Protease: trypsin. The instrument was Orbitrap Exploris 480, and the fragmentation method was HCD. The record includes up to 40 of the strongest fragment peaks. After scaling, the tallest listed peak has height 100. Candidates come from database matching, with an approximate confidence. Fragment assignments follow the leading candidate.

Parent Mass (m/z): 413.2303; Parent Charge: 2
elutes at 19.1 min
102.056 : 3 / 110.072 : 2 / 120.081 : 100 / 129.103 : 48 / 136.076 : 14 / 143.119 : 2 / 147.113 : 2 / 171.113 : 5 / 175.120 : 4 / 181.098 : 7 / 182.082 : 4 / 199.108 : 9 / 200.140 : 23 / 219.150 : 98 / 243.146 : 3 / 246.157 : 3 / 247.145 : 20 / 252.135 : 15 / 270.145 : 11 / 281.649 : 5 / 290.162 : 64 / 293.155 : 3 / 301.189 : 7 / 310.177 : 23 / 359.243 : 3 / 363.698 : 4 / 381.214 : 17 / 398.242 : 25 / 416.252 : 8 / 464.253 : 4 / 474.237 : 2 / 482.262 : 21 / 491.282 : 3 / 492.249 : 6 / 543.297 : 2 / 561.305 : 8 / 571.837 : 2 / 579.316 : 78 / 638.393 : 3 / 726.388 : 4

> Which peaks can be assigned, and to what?
182.082: y1 +Y, 310.177: y2 +K, 381.214: y3 +A, 482.262: y4 +T, 579.316: y5 +P, 290.162: y5 2+, 726.388: y6 +F, 363.698: y6 2+, 247.145: b2 +VF, 464.253: y4-H2O, 561.305: y5-H2O, 281.649: y5-NH3 2+, 219.150: a2, 171.113: int(PT-CO), 181.098: int(PT-H2O), 199.108: int(PT), 200.140: int(AK), 252.135: int(PTA-H2O), 270.145: int(PTA), 301.189: int(TAK), 398.242: int(PTAK), 120.081: imm F, 136.076: imm Y

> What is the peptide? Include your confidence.
VFPTAKY (99%)

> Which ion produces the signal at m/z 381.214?
The signal at m/z 381.214 is annotated y3: the last 3 residues (AKY), charge 1+.